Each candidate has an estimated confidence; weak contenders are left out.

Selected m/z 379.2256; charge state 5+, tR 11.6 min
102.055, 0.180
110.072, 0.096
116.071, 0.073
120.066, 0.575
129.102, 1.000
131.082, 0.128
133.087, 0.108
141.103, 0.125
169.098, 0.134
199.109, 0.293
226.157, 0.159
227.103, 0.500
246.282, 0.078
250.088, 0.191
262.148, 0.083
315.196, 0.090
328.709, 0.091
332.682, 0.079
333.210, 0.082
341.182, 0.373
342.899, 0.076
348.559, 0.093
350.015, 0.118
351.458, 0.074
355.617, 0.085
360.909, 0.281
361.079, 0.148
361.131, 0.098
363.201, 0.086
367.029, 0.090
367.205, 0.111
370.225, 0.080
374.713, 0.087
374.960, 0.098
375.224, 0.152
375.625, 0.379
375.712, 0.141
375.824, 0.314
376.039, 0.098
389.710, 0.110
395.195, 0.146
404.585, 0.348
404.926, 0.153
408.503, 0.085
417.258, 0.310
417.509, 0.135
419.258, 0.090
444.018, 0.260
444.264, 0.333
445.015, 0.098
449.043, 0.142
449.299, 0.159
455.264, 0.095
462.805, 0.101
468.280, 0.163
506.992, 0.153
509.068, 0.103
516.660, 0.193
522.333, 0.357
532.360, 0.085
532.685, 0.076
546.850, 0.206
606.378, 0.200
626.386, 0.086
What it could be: {"PEPAKSAPAPKKGSKKAVT": "90%"}
Mods: none
Calculated mass: 1891.0891 Da
Mass error: +1.3 ppm
Explained intensity: 36%
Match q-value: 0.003
Measured neutral mass: 1891.092 Da
Stretches of unproven order: P1-E2, P3-A4, S6-A7, P10-V18
Labelled peaks: 120.066 -> y(1) +T | 522.333 -> y(10)^2 | 348.559 -> y(10)^3 | 606.378 -> y(12)^2 +PA | 404.585 -> y(12)^3 | 227.103 -> b(2) +PE | 395.195 -> b(4) +PA | 262.148 -> b(5)^2 +K | 341.182 -> b(7)^2 +SA | 389.710 -> b(8)^2 +P | 102.055 -> y(1)-18 | 199.109 -> a(2) | 375.625 -> p-18^5 | 375.824 -> p-17^5 | 455.264 -> internal PAKSA

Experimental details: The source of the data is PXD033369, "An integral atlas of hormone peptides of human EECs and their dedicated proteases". organism=Homo sapiens. Sample details: genotype: wild type. The samples were not digested with a protease. Recorded on Orbitrap Exploris 480.